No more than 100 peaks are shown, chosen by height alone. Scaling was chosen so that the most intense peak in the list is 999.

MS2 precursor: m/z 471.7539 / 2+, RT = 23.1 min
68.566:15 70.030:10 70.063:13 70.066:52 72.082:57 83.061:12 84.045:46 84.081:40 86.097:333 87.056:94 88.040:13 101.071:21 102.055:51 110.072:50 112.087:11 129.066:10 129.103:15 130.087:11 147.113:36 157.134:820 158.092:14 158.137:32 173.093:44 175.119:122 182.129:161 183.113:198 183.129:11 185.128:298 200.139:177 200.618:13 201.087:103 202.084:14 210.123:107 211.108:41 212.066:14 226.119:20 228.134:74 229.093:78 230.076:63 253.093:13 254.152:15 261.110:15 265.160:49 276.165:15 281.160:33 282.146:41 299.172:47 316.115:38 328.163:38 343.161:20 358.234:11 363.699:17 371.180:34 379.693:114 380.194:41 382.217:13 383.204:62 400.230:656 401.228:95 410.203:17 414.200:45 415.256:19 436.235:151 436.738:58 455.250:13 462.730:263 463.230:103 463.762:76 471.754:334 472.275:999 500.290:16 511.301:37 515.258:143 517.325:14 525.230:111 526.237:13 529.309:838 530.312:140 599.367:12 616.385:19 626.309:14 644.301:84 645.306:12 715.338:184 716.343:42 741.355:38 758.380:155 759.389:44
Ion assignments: 147.113 y1; 529.309 y4; 265.160 y4(2+); 758.380 y6; 379.693 y6(2+); 436.235 y7(2+); 185.128 b2; 299.172 b3; 414.200 b4; 129.103 y1-H2O; 130.087 y1-NH3; 511.301 y4-H2O; 741.355 y6-NH3; 371.180 y6-NH3(2+); 281.160 b3-H2O; 282.146 b3-NH3; 157.134 a2; 471.754 precursor(2+); 202.084 int ND-CO; 230.076 int ND; 343.161 int LND; 383.204 int PRE; 70.066 immonium P; 84.045 immonium E-H2O; 84.081 immonium K-NH3; 86.097 immonium L/I; 87.056 immonium N; 88.040 immonium D; 102.055 immonium E; 112.087 immonium R-NH3; 158.137 a2 isotope; 380.194 y6(2+) isotope; 436.738 y7(2+) isotope; 530.312 y4 isotope; 759.389 y6 isotope
Candidates: {"ALNDPREK": "95%"}
Molecular formula: C39H67N13O14; Error: +0.2 ppm; Explained intensity: 49%; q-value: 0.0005; From protein: Ribonuclease E (rne, Q9HZM8); Protein's organism: Pseudomonas aeruginosa; Order not shown by the fragments: P5-E7
Further peaks fit a co-eluting peptide: QVAEDPQR (2+, m/z 471.74): 175.119 y1; 228.134 b2; 400.230 y3; 515.258 y4; 644.301 y5; 715.338 y6

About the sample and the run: organism=Pseudomonas aeruginosa PAO1. Experimental condition: strain: PAO1; material: cell lysate; medium: iron-starvation medium. Proteins were proteolysed with trypsin. Data acquired on Q Exactive.